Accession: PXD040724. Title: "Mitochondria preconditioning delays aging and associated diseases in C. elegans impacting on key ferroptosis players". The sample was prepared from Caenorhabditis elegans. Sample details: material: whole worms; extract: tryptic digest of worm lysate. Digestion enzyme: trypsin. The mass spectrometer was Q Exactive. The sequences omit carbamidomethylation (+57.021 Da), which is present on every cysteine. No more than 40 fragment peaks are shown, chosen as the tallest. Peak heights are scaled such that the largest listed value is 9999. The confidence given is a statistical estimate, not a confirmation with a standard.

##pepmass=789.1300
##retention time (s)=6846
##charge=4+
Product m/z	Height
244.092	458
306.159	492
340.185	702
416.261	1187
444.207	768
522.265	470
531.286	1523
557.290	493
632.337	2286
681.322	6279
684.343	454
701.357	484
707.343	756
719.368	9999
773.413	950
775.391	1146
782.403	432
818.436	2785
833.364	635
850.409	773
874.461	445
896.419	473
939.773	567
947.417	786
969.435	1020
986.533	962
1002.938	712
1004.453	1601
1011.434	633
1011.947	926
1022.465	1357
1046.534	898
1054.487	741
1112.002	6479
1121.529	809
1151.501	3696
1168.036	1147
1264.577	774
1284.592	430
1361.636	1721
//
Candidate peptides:
1) SLQDICIENSAGHHATMAAVDLVSTDQIR via the M+1 peak	40%
2) SLQDICIEN(deam)SAGHHATMAAVDLVSTDQIR	35%
Identified fragments (first sequence): 416.261 is y3, 444.207 is b4, 531.286 is y4, 557.290 is b5, 632.337 is y5, 701.357 is y6-H2O, 719.368 is y6, 818.436 is y7, 1004.453 is b19++, 1046.534 is y9, 1168.036 is b22++